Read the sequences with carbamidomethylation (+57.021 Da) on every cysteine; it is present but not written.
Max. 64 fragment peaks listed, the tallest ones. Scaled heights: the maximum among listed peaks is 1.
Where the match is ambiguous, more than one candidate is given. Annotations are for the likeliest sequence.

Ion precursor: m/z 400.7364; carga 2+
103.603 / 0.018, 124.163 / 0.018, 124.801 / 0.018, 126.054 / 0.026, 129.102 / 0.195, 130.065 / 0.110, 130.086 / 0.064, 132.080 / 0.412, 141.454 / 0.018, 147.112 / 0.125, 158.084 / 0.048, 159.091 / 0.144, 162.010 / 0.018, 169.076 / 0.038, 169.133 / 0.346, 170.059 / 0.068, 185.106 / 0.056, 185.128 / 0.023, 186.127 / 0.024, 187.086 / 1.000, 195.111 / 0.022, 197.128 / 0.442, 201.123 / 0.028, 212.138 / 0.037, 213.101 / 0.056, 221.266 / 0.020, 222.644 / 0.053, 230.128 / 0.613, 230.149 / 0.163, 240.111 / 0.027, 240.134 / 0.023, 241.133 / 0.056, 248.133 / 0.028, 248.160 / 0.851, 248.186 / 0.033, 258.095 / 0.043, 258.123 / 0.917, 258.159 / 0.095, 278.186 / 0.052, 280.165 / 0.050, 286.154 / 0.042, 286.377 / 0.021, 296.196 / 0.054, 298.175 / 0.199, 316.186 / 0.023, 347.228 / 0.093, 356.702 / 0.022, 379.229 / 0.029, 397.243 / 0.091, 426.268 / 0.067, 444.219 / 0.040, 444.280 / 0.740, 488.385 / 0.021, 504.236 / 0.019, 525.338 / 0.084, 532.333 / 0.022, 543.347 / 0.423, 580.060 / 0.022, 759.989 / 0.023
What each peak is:
| m/z | ion |
|---|---|
| 147.112 | y1 +K |
| 248.160 | y2 +T |
| 347.228 | y3 +V |
| 444.280 | y4 +P |
| 222.644 | y4²⁺ |
| 543.347 | y5 +V |
| 258.123 | b2 +AW |
| 129.102 | y1-H2O |
| 130.086 | y1-NH3 |
| 230.149 | y2-H2O |
| 426.268 | y4-H2O |
| 525.338 | y5-H2O |
| 356.702 | y6-NH3²⁺ |
| 240.111 | b2-H2O |
| 230.128 | a2 |
| 169.133 | int(VP-CO) |
| 197.128 | int(VP) |
| 201.123 | int(VT) |
| 258.159 | int(WV-CO) |
| 280.165 | int(PVT-H2O) |
| 286.154 | int(WV) |
| 296.196 | int(VPV) |
| 298.175 | int(PVT) |
| 397.243 | int(VPVT) |
| 159.091 | imm W |
Best match: AWVPVTK, secure
Modifications: none | Molecular formula: C39H61N9O9 | Calculated mass: 799.4592 Da | Error: -1.2 ppm | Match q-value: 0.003 | Source protein: Small ribosomal subunit protein uS5 (DASC09_004760, A0AAV5QEY5) | Residues: 26-32 | Order taken from the database: A1-W2

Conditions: Organism: Saccharomycopsis capsularis. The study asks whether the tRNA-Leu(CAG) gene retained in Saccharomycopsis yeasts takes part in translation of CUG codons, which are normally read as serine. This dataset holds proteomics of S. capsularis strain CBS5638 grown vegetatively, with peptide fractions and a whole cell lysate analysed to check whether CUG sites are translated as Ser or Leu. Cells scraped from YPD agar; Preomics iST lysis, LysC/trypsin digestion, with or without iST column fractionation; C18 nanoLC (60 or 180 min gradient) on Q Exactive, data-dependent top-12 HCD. Recorded for this sample: strain: CBS5638; material: cells; time: 3 days (vegetative growth); medium: YPD agar. The digest was prepared with trypsin. Data were collected with HCD fragmentation on Q Exactive.